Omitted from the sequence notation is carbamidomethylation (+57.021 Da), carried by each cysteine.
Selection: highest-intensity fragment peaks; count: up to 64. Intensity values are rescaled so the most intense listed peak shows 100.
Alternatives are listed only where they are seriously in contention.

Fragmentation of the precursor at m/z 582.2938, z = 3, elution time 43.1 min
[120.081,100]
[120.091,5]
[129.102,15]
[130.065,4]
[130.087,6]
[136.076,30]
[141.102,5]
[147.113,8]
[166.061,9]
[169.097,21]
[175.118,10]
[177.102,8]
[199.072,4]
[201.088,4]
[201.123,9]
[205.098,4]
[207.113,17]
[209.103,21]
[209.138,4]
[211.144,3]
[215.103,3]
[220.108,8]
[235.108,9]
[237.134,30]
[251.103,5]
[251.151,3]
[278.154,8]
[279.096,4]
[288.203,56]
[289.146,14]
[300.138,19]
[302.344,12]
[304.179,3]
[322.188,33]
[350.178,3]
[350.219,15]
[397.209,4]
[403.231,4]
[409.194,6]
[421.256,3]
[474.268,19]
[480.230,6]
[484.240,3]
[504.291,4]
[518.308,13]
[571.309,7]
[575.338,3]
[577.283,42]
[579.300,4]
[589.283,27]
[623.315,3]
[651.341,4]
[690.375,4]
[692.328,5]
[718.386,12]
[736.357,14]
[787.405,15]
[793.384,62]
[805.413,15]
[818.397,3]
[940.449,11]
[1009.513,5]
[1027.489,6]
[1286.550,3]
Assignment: AHLPVAESFGFDADLR
Probability: 0.99
Modified residues: none
Elemental formula: C79H117N21O24
Precursor mass error: +0.9 ppm
Species: Giardia duodenalis
Measured neutral mass: 1743.860 Da
Explained peaks:
- immonium F, 120.081
- y1, 175.118
- internal FG-28, 177.102
- internal AE, 201.088
- internal FG, 205.098
- internal SF-28, 207.113
- b2, 209.103
- internal LP, 211.144
- internal SF, 235.108
- internal HL, 251.151
- y2, 288.203
- b3-18, 304.179
- b3, 322.188
- internal PVAE, 397.209
- y3, 403.231
- y4, 474.268
- internal PVAES, 484.240
- b5, 518.308
- y5, 589.283
- b7, 718.386
- y6, 736.357
- b8-18, 787.405
- y7, 793.384
- b8, 805.413
- y8, 940.449
- b10, 1009.513
- y9, 1027.489

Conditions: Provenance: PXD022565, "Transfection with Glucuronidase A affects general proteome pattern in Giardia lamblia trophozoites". Source organism: Giardia duodenalis assemblage B. The sample: strain: WBC6; material: trophozoites; genotype: wild type (untransfected); medium: modified TYI-S-33. Proteolytic enzyme: trypsin. Fragmentation by HCD; spectra measured on Q Exactive HF.